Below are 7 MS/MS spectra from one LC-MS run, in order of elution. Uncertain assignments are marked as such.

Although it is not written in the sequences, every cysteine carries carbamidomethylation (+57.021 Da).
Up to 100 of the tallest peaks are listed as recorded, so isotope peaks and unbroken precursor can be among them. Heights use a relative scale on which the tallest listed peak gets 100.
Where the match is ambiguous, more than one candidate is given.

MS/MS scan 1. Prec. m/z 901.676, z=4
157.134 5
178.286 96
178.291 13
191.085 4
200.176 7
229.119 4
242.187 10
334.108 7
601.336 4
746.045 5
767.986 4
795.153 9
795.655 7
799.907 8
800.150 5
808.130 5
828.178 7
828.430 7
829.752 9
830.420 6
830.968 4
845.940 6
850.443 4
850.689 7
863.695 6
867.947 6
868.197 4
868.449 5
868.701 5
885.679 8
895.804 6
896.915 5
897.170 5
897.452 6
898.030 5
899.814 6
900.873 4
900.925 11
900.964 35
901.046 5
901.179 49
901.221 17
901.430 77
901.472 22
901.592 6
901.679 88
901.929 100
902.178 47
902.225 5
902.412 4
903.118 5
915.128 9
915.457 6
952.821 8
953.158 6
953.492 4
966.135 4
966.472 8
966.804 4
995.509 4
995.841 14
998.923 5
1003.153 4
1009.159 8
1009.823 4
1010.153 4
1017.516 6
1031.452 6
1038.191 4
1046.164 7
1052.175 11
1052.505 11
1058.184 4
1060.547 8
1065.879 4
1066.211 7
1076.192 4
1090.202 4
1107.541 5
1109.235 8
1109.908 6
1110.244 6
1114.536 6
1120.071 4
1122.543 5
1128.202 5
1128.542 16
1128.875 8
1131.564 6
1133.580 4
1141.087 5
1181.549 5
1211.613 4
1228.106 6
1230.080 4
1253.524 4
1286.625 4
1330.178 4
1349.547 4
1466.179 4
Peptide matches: no reliable match

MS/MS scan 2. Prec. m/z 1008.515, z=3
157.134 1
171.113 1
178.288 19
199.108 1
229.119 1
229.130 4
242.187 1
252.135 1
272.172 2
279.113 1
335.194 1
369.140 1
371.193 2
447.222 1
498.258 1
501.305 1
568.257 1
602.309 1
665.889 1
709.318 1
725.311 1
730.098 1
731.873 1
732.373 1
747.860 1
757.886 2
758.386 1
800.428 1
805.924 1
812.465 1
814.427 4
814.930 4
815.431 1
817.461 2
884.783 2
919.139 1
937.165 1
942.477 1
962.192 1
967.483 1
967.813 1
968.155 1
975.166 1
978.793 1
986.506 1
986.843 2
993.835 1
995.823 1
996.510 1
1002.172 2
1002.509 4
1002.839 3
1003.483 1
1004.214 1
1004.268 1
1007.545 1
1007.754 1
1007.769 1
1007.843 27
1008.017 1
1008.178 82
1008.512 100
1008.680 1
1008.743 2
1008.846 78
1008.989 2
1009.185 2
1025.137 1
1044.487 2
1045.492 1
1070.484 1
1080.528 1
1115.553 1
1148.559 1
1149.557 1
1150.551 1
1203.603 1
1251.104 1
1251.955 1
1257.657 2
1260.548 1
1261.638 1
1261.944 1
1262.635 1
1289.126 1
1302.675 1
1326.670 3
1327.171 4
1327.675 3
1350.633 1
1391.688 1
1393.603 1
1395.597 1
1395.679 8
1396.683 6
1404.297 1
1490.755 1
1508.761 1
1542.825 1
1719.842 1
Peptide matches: {"TPATPDQAEKQPLHIPFAIELYDNEGK at M+1": "90%"}
Mods: none; Formula: C136H208N34O44; Calculated monoisotopic mass: 3021.5084 Da; Explained intensity: 73%; Backbone bonds with an ion: 7 of 26; Protein match: Aminopeptidase N (pepN, P04825)
Peak assignments: 171.113 a2+; 199.108 b2+; 252.135 b3-H2O+; 371.193 b4+; 447.222 y4+; 725.311 y6+; 757.886 b14++; 758.386 b14++ iso1; 814.427 b15++; 814.930 b15++ iso1; 815.431 b15++ iso2; 1002.172 precursor-H2O+++; 1002.509 precursor-H2O+++ iso1; 1002.839 precursor-H2O+++ iso2; 1008.178 precursor+++; 1008.512 precursor+++ iso1; 1008.846 precursor+++ iso2; 1009.185 precursor+++ iso3; 1080.528 y9+; 1149.557 b11-H2O+; 1150.551 b11-H2O+ iso1; 1326.670 y23++; 1327.171 y23++ iso1; 1327.675 y23++ iso2; 1395.679 y12+; 1396.683 y12+ iso1; 1490.755 y13-H2O+; 1508.761 y13+

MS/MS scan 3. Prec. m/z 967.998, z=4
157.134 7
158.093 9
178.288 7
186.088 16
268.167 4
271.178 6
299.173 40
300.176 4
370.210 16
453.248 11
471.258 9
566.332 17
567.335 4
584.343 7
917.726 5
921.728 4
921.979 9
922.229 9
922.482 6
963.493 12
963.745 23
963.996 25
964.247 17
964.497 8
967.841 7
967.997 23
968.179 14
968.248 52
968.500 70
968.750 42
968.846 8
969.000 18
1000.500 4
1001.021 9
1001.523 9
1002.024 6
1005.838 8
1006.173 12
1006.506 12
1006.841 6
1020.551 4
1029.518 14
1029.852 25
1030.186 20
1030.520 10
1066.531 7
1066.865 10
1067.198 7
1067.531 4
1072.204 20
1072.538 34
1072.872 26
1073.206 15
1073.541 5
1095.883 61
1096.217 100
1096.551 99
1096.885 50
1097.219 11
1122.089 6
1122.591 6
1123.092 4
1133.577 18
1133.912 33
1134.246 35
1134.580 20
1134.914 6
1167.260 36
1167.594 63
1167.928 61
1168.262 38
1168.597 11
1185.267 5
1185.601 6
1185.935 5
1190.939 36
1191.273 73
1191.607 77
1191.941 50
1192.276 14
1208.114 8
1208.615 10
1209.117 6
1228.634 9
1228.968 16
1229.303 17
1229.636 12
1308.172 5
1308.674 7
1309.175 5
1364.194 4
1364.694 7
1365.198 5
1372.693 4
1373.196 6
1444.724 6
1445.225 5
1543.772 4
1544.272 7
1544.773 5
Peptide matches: {"NALATIAQAQE[Methyl]ESLGDNKPADDLLNLEGVDRDLAFK": "75%", "NALATIAQAQEE[Methyl]SLGDNKPADDLLNLEGVDRDLAFK": "15%"}
Protein match: Transcription termination/antitermination protein NusA (nusA, P0AFF8)
Peak assignments (best match): 158.093 a2+; 186.088 b2+; 271.178 a3+; 299.173 b3+; 300.176 b3+ iso1; 370.210 b4+; 453.248 b5-H2O+; 471.258 b5+; 566.332 b6-H2O+; 567.335 b6-H2O+ iso1; 584.343 b6+; 921.728 y34++++; 921.979 y34++++ iso1; 922.229 y34++++ iso2; 922.482 y34++++ iso3; 963.493 precursor-H2O++++; 963.745 precursor-NH3++++; 963.996 precursor-NH3++++ iso1; 964.247 precursor-NH3++++ iso2; 964.497 precursor-NH3++++ iso3; 967.997 precursor++++; 968.248 precursor++++ iso1; 968.500 precursor++++ iso2; 968.750 precursor++++ iso3; 1001.021 y18++; 1001.523 y18++ iso1; 1002.024 y18++ iso2; 1005.838 y27+++; 1006.173 y27+++ iso1; 1006.506 y27+++ iso2; 1006.841 y27+++ iso3; 1020.551 y9+; 1029.518 y28+++; 1029.852 y28+++ iso1; 1030.186 y28+++ iso2; 1030.520 y28+++ iso3; 1072.204 y29+++; 1072.538 y29+++ iso1; 1072.872 y29+++ iso2; 1073.206 y29+++ iso3; 1095.883 y30+++; 1096.217 y30+++ iso1; 1096.551 y30+++ iso2; 1096.885 y30+++ iso3; 1122.089 y20++; 1122.591 y20++ iso1; 1123.092 y20++ iso2; 1133.577 y31+++; 1133.912 y31+++ iso1; 1134.246 y31+++ iso2; 1134.580 y31+++ iso3; 1167.260 y32+++; 1167.594 y32+++ iso1; 1167.928 y32+++ iso2; 1168.262 y32+++ iso3; 1190.939 y33+++; 1191.273 y33+++ iso1; 1191.607 y33+++ iso2; 1191.941 y33+++ iso3; 1208.114 y22++; 1208.615 y22++ iso1; 1209.117 y22++ iso2; 1228.634 y34+++; 1228.968 y34+++ iso1; 1229.303 y34+++ iso2; 1229.636 y34+++ iso3; 1308.172 y24++; 1308.674 y24++ iso1; 1309.175 y24++ iso2; 1364.194 y25-NH3++; 1364.694 y25-NH3++ iso1; 1365.198 y25-NH3++ iso2; 1372.693 y25++; 1373.196 y25++ iso1; 1543.772 y28++; 1544.272 y28++ iso1; 1544.773 y28++ iso2

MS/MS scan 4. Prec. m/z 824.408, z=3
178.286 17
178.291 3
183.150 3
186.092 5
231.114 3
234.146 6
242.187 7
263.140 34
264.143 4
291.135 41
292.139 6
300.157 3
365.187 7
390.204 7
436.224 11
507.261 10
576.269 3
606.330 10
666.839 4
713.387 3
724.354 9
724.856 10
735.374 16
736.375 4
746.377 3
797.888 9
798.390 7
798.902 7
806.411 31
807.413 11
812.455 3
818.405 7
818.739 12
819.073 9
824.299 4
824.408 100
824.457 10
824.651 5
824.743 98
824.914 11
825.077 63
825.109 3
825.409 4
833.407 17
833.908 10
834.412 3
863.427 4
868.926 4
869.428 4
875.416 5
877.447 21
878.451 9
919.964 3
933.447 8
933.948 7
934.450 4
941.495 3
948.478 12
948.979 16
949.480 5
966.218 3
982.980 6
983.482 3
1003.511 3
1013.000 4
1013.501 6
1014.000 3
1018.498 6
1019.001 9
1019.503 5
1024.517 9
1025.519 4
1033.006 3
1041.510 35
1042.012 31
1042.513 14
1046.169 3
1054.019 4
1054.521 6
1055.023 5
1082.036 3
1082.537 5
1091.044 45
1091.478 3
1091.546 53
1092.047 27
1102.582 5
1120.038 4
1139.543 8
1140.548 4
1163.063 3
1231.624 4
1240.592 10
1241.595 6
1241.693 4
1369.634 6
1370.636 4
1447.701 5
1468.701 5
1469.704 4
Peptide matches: {"FE[Methyl]VGEGIEKVETDFAAEVAAMSK": "90%"}
Mods: methylation on E2; Formula: C109H171N25O38S; Calculated monoisotopic mass: 2470.1938 Da; Explained intensity: 92%; Backbone bonds with an ion: 21 of 22; Protein match: Elongation factor Ts (tsf, P0A6P3)
Peak assignments: 234.146 y2+; 263.140 a2+; 264.143 a2+ iso1; 291.135 b2+; 292.139 b2+ iso1; 300.157 internal-E[Methyl]VG; 365.187 y3+; 390.204 b3+; 436.224 y4+; 507.261 y5+; 576.269 b5+; 606.330 y6+; 666.839 b12++; 724.354 b13++; 724.856 b13++ iso1; 735.374 y7+; 736.375 y7+ iso1; 746.377 b7+; 797.888 b14++; 798.390 b14++ iso1; 798.902 y15++; 806.411 y8+; 807.413 y8+ iso1; 818.405 precursor-H2O+++; 818.739 precursor-NH3+++; 819.073 precursor-NH3+++ iso1; 824.408 precursor+++; 824.743 precursor+++ iso1; 825.077 precursor+++ iso2; 825.409 precursor+++ iso3; 833.407 b15++; 833.908 b15++ iso1; 834.412 b15++ iso2; 863.427 y16++; 868.926 b16++; 869.428 b16++ iso1; 875.416 b8+; 877.447 y9+; 878.451 y9+ iso1; 919.964 y17++; 933.447 b17++; 933.948 b17++ iso1; 934.450 b17++ iso2; 948.478 y18++; 948.979 y18++ iso1; 949.480 y18++ iso2; 982.980 b18++; 983.482 b18++ iso1; 1003.511 b9+; 1013.000 y19++; 1013.501 y19++ iso1; 1014.000 y19++ iso2; 1018.498 b19++; 1019.001 b19++ iso1; 1019.503 b19++ iso2; 1024.517 y10+; 1025.519 y10+ iso1; 1033.006 y20-NH3++; 1041.510 y20++; 1042.012 y20++ iso1; 1042.513 y20++ iso2; 1054.019 b20++; 1054.521 b20++ iso1; 1055.023 b20++ iso2; 1082.036 y21-H2O++; 1082.537 y21-NH3++; 1091.044 y21++; 1091.546 y21++ iso1; 1092.047 y21++ iso2; 1102.582 b10+; 1139.543 y11+; 1140.548 y11+ iso1; 1163.063 b22++; 1231.624 b11+; 1240.592 y12+; 1241.595 y12+ iso1; 1369.634 y13+; 1370.636 y13+ iso1; 1447.701 b13+; 1468.701 y14+; 1469.704 y14+ iso1

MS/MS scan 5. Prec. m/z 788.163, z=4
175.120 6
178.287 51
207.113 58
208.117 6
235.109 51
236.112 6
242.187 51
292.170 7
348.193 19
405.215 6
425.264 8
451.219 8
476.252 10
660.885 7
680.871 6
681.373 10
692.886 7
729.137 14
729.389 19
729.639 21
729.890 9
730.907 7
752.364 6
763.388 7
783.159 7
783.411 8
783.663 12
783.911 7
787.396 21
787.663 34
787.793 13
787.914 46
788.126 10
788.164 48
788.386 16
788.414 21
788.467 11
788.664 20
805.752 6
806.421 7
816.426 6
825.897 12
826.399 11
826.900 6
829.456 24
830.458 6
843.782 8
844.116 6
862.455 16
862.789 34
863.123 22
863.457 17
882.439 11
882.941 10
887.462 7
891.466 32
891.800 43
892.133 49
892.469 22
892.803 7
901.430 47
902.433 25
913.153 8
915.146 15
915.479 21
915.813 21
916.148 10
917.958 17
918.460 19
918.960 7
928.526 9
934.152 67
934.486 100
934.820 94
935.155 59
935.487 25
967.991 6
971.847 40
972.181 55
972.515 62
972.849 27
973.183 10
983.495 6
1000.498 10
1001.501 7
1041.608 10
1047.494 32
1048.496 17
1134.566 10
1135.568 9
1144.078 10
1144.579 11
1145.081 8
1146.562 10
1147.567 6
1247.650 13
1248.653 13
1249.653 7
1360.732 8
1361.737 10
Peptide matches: {"SFLGASGLKPQQVALFEDLVCAMM[Oxidation]LHIR at M+2": "95%", "SFLGASGLKPQQVALFEDLVCAM[Oxidation]MLHIR at M+2": "5%"}
Mods: oxidation on M24; Formula: C140H227N37O39S3; Calculated monoisotopic mass: 3146.6079 Da; Explained intensity: 76%; Backbone bonds with an ion: 17 of 27; Protein match: Uncharacterized chaperone protein YegD (yegD, P36928)
Peak assignments (best match): 175.120 y1+; 207.113 a2+; 208.117 a2+ iso1; 235.109 b2+; 236.112 b2+ iso1; 242.187 internal-LK; 348.193 b3+; 405.215 b4+; 425.264 y3+; 476.252 b5+; 692.886 b14++; 729.137 y26++++; 729.389 y26++++ iso1; 729.639 y26++++ iso2; 729.890 y26++++ iso3; 752.364 y12++; 783.159 precursor-H2O++++; 783.411 precursor-NH3++++; 783.663 precursor-NH3++++ iso1; 783.911 precursor-NH3++++ iso2; 787.663 precursor++++; 787.914 precursor++++ iso1; 788.164 precursor++++ iso2; 788.414 precursor++++ iso3; 805.752 y20+++; 816.426 y6+; 825.897 y13++; 826.399 y13++ iso1; 826.900 y13++ iso2; 862.455 y22+++; 862.789 y22+++ iso1; 863.123 y22+++ iso2; 863.457 y22+++ iso3; 882.439 y14++; 882.941 y14++ iso1; 887.462 y7+; 891.466 y23+++; 891.800 y23+++ iso1; 892.133 y23+++ iso2; 892.469 y23+++ iso3; 915.146 y24+++; 915.479 y24+++ iso1; 915.813 y24+++ iso2; 916.148 y24+++ iso3; 917.958 y15++; 918.460 y15++ iso1; 918.960 y15++ iso2; 934.152 y25+++; 934.486 y25+++ iso1; 934.820 y25+++ iso2; 935.155 y25+++ iso3; 971.847 y26+++; 972.181 y26+++ iso1; 972.515 y26+++ iso2; 972.849 y26+++ iso3; 983.495 y8-CH4SO+; 1047.494 y8+; 1048.496 y8+ iso1; 1144.078 y19++; 1144.579 y19++ iso1; 1145.081 y19++ iso2; 1146.562 y9+; 1147.567 y9+ iso1

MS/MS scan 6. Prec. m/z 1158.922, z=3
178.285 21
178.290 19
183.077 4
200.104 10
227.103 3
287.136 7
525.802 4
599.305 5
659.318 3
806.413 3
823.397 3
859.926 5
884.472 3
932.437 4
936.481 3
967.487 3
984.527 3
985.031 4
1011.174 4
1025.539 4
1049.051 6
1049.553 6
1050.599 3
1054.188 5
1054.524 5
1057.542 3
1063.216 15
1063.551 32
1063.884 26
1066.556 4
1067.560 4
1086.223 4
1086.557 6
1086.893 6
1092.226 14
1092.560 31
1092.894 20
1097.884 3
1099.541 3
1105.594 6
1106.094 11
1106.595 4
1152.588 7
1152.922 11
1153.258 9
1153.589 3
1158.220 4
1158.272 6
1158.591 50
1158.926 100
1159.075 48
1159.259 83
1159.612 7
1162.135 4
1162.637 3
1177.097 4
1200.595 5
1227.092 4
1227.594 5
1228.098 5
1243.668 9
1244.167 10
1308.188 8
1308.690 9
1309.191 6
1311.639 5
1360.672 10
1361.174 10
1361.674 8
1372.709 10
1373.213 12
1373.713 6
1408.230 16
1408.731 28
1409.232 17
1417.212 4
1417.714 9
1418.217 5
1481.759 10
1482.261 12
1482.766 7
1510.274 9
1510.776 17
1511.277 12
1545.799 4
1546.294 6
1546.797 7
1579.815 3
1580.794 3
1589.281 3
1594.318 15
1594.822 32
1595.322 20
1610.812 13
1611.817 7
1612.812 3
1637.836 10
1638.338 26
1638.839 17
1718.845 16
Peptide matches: {"AQSPAGFAEEYIIESIWNNRFPPGTILPAER at M+1": "99%"}
Mods: none; Formula: C159H237N41O47; Calculated monoisotopic mass: 3472.7416 Da; Explained intensity: 73%; Backbone bonds with an ion: 15 of 30; Protein match: Fatty acid metabolism regulator protein (fadR, P0A8V8)
Peak assignments: 183.077 b2-NH3+; 200.104 b2+; 287.136 b3+; 525.802 y10++; 659.318 b7+; 884.472 y15++; 984.527 y17++; 985.031 y17++ iso1; 1049.051 y18++; 1049.553 y18++ iso1; 1050.599 y10+; 1063.216 y28+++; 1063.551 y28+++ iso1; 1063.884 y28+++ iso2; 1092.226 y29+++; 1092.560 y29+++ iso1; 1092.894 y29+++ iso2; 1105.594 y19++; 1106.094 y19++ iso1; 1106.595 y19++ iso2; 1152.588 precursor-H2O+++; 1152.922 precursor-H2O+++ iso1; 1153.258 precursor-H2O+++ iso2; 1153.589 precursor-H2O+++ iso3; 1158.591 precursor+++; 1158.926 precursor+++ iso1; 1159.259 precursor+++ iso2; 1162.135 y20++; 1162.637 y20++ iso1; 1243.668 y21++; 1244.167 y21++ iso1; 1308.188 y22++; 1308.690 y22++ iso1; 1309.191 y22++ iso2; 1372.709 y23++; 1373.213 y23++ iso1; 1373.713 y23++ iso2; 1408.230 y24++; 1408.731 y24++ iso1; 1409.232 y24++ iso2; 1481.759 y25++; 1482.261 y25++ iso1; 1482.766 y25++ iso2; 1510.274 y26++; 1510.776 y26++ iso1; 1511.277 y26++ iso2; 1545.799 y27++; 1546.294 y27++ iso1; 1546.797 y27++ iso2; 1594.318 y28++; 1594.822 y28++ iso1; 1595.322 y28++ iso2; 1637.836 y29++; 1638.338 y29++ iso1; 1638.839 y29++ iso2

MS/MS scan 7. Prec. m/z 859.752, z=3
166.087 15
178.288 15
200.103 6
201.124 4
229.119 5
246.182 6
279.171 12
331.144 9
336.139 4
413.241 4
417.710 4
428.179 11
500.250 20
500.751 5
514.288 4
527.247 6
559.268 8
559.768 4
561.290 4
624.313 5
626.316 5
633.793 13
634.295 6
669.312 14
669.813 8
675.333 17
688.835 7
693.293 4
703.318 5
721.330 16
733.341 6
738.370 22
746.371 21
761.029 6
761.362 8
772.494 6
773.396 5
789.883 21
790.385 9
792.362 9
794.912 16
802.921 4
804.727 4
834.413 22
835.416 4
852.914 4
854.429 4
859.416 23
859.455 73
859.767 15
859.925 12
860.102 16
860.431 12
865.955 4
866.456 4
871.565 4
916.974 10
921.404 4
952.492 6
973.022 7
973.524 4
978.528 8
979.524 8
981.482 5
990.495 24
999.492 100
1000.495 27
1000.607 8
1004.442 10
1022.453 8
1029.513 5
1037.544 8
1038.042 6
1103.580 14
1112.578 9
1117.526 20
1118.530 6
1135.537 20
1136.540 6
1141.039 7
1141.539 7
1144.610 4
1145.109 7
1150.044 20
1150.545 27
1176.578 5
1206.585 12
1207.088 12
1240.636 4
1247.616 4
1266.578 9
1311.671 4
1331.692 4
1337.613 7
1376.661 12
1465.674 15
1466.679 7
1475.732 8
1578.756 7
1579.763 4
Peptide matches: {"MGFIEDVETIMAQIPEGHQTALF": "99%"}
Mods: none; Formula: C115H177N27O36S2; Calculated monoisotopic mass: 2576.2291 Da; Explained intensity: 42%; Backbone bonds with an ion: 13 of 22; Protein match: ATP-dependent RNA helicase DeaD (deaD, Q8XA87)
Peak assignments: 166.087 y1+; 200.103 internal-AQ; 201.124 internal-VE-CO; 229.119 internal-VE; 279.171 y2+; 331.144 internal-MAQ; 336.139 b3+; 500.250 y9++; 500.751 y9++ iso1; 693.293 b6+; 773.396 y7+; 792.362 b7+; 921.404 b8+; 981.482 y9-H2O+; 999.492 y9+; 1000.495 y9+ iso1; 1004.442 b9-H2O+; 1022.453 b9+; 1112.578 y10+; 1117.526 b10-H2O+; 1118.530 b10-H2O+ iso1; 1135.537 b10+; 1136.540 b10+ iso1; 1141.039 b21-H2O++; 1141.539 b21-H2O++ iso1; 1150.044 b21++; 1150.545 b21++ iso1; 1206.585 b22++; 1207.088 b22++ iso1; 1240.636 y11+; 1266.578 b11+; 1311.671 y12+; 1337.613 b12+; 1465.674 b13+; 1466.679 b13+ iso1; 1578.756 b14+; 1579.763 b14+ iso1

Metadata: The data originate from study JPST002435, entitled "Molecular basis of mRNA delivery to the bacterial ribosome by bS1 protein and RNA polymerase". The biological material was derived from Escherichia coli. The study examines how the 30S ribosomal subunit is recruited to mRNAs by ribosomal protein bS1 and RNA polymerase, combining cryo-EM, single-molecule fluorescence and whole-cell cross-linking mass spectrometry. These runs are peptide size-exclusion fractions of one cross-linked E. coli sample enriched by RNA polymerase (RpoB) pull-down, each injected once or twice. Sample conditions: fraction: peptide SEC fraction 6. Enzyme used for proteolysis: trypsin. Instrument used: Orbitrap Fusion Lumos. Fragmentation used: HCD.